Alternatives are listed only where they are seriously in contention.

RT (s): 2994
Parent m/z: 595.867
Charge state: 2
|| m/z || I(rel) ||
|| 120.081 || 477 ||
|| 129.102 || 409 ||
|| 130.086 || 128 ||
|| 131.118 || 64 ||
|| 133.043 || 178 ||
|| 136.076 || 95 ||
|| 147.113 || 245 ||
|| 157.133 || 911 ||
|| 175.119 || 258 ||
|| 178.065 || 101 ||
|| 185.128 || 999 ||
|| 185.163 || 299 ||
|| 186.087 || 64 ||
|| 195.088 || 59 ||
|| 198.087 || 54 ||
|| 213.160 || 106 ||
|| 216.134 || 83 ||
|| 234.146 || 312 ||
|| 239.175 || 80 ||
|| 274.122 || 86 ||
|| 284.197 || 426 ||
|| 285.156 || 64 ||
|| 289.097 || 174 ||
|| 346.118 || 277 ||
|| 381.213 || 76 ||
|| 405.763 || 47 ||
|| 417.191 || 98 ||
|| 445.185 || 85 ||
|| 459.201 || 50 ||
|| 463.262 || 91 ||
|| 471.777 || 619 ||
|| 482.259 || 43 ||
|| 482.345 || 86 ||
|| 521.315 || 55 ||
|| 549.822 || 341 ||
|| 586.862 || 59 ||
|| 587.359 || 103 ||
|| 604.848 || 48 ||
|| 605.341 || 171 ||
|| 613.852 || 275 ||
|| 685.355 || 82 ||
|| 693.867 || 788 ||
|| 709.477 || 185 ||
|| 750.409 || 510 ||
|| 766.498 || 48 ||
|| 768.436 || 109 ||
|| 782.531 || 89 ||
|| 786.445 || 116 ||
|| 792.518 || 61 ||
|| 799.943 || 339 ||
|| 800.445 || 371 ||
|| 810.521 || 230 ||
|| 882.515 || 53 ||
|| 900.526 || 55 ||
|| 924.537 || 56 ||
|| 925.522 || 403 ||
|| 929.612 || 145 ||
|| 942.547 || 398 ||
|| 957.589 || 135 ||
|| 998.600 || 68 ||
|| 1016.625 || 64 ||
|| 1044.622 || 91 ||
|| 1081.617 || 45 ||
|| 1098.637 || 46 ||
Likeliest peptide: RVILLNTFSK
Confidence: 99%
Alternative assignments: none
Matched intensity: 22%
Bonds covered: 5 of 9
Protein match: Transcriptional regulator with HTH domain and aminotransferase domain (Ferpe_0343, H9UAE1)
Location: 237-246
Organism: Fervidobacterium pennivorans
Measured neutral mass: 1189.719 Da
Cleavage: one end was not made by the enzyme
Peaks accounted for: 147.113 y1, 234.146 y2, 381.213 y3, 482.259 y4, 482.345 b4, 709.477 b6, 810.521 b7, 405.763 b7++, 957.589 b8, 1044.622 b9, 129.102 y1-H2O, 130.086 y1-NH3, 216.134 y2-H2O, 1016.625 a9, 586.862 prec-H2O++, 587.359 prec-NH3++, 120.081 imm F

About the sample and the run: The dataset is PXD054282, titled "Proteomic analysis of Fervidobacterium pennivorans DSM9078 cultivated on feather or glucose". Biological source: Fervidobacterium pennivorans DSM 9078. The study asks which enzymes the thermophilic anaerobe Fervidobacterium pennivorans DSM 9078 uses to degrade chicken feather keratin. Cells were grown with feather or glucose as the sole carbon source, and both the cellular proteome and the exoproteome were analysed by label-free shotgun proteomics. The sample was digested using trypsin. The mass spectrometer was Orbitrap Exploris 480.